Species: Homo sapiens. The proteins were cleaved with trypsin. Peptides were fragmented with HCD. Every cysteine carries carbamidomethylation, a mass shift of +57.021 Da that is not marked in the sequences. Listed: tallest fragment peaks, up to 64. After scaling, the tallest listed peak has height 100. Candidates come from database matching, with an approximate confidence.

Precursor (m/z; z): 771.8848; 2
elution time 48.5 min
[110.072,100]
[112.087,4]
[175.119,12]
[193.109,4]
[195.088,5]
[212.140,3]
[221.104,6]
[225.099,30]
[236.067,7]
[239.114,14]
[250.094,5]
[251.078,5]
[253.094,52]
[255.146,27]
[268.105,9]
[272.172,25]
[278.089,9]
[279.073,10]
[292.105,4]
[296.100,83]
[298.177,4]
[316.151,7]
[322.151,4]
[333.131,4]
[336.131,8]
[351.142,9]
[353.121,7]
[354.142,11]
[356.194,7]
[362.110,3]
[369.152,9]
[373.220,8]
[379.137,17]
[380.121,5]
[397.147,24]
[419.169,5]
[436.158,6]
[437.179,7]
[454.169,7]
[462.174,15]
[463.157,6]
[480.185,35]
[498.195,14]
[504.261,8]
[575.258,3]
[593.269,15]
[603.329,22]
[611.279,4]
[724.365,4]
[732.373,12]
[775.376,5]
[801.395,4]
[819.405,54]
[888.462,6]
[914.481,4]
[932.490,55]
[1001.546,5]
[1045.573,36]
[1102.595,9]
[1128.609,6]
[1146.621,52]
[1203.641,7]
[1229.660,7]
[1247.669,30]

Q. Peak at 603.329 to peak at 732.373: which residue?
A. Between the peaks lies a gap of 129.044, matching glutamate (E), for which the residue mass is 129.043.

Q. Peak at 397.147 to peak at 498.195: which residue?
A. Taking the difference yields 101.048, in agreement with threonine (T), residue mass 101.048.

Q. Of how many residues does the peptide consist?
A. 13 amino acid residues.

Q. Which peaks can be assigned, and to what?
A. y1 +R 175.119; y2 +P 272.172; y3 +T 373.220; y4 +M 504.261; y5 +V 603.329; y6 +E 732.373; y7 +S 819.405; y8 +L 932.490; y9 +L 1045.573; y10 +T 1146.621; y11 +T 1247.669; b2 +[+43.0058]-DH 296.100; b3 +T 397.147; b4 +T 498.195; b5 +L 611.279; b6 +L 724.365; y2-NH3 255.146; y3-NH3 356.194; y7-H2O 801.395; y8-H2O 914.481; y10-H2O 1128.609; y11-H2O 1229.660; b2-H2O 278.089; b3-H2O 379.137; b4-H2O 480.185; b5-H2O 593.269; a2 268.105; a3 369.152; int. HT-H2O 221.104; int. HT 239.114; int. SEV 316.151; imm(H) 110.072; imm(R-NH3) 112.087

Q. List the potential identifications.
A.
1. [+43.0058]-DHTTLLSEVMTPR, very high, 99%

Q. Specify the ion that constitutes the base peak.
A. m/z 110.072: imm(H), the immonium ion of histidine.